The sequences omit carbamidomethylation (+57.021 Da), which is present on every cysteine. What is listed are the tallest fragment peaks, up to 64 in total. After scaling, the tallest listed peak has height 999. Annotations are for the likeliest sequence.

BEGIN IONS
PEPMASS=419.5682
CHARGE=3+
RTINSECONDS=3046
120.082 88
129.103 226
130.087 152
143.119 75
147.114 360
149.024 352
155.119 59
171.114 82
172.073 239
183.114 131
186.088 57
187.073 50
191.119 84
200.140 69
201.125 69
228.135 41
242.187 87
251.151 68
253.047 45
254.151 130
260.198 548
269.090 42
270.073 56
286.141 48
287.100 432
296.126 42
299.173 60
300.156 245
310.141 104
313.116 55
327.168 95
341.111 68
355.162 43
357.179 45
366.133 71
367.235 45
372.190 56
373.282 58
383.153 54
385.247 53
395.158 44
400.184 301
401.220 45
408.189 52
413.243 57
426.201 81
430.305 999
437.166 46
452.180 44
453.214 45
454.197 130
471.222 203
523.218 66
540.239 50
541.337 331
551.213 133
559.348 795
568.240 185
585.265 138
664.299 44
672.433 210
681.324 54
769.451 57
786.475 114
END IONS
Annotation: 147.114 y(1), 260.198 y(2), 373.282 y(3), 430.305 y(4), 559.348 y(5), 672.433 y(6), 786.475 y(7), 172.073 b(2), 287.100 b(3), 400.184 b(4), 471.222 b(5), 585.265 b(6), 129.103 y(1)-H2O, 130.087 y(1)-NH3, 242.187 y(2)-H2O, 541.337 y(5)-H2O, 769.451 y(7)-NH3, 269.090 b(3)-H2O, 270.073 b(3)-NH3, 453.214 b(5)-H2O, 454.197 b(5)-NH3, 568.240 b(6)-NH3, 681.324 b(7)-NH3, 372.190 a(4), 143.119 int(GI-CO), 171.114 int(GI), 186.088 int(AN), 187.073 int(EG), 200.140 int(NI-CO), 228.135 int(NI), 286.141 int(GDL), 299.173 int(LAN), 300.156 int(DLA), 357.179 int(NIE), 413.243 int(IEGI)
Suggested sequence: NGDLANIEGILK
Est. probability: 0.99
Other contenders: none close
Monoisotopic mass: 1255.6772 Da
Explained intensity: 75%
Backbone bonds with an ion: 10 of 11
Protein match: Nuclear receptor subfamily 1 group D member 2 (NR1D2, Q14995)
Residues whose order the peaks leave open: N1-G2

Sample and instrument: The sample was taken from Homo sapiens. The digestion used trypsin. The experiment used HCD for fragmentation.